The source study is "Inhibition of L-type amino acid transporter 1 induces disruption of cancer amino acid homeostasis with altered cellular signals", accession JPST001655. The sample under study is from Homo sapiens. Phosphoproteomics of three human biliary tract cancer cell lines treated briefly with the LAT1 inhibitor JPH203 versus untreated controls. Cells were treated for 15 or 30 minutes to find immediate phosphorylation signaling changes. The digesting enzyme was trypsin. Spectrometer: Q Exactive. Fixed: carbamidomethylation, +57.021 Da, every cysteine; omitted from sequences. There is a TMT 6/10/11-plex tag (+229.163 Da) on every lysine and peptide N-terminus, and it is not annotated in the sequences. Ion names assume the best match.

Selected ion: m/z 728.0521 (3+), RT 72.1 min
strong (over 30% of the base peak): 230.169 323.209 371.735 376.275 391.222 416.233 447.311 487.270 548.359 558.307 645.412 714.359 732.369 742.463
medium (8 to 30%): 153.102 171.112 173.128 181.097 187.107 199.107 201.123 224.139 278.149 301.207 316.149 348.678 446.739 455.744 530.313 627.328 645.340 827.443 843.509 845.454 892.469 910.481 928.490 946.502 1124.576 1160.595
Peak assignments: int PT-CO 171.11, int SL-CO 173.13, int PT-H2O 181.10, int PT 199.11, int SL 201.12, intact tag 230.17, b1+ 301.21, int TVD 316.15, y4++ 323.21, y5++ 371.74, y1+ 376.28, b2+ 416.23, y2+ 447.31, b3+ 487.27, a4+ 530.31, y3+ 548.36, b4+ 558.31, b5-H2O+ 627.33, b5+ 645.34, y4+ 645.41, b6-H2O+ 714.36, b6+ 732.37, y5+ 742.46, b7-H2O+ 827.44, b7+ 845.45, b8-H2O+ 928.49, b8+ 946.50, b10+ 1160.60
Matches:
1. ADAASSLTVDVT[+79.9663]PPTAK (highly likely)
2. ADAASSLT[+79.9663]VDVTPPTAK (less likely)
These differ only in where the modification sits.
Error: +0.4 ppm
Share of listed intensity explained: 85%
Protein: Golgi reassembly-stacking protein 2 (GORASP2, Q9H8Y8)
Protein positions: 404-420
Species: Homo sapiens
Neutral mass: 2181.134 Da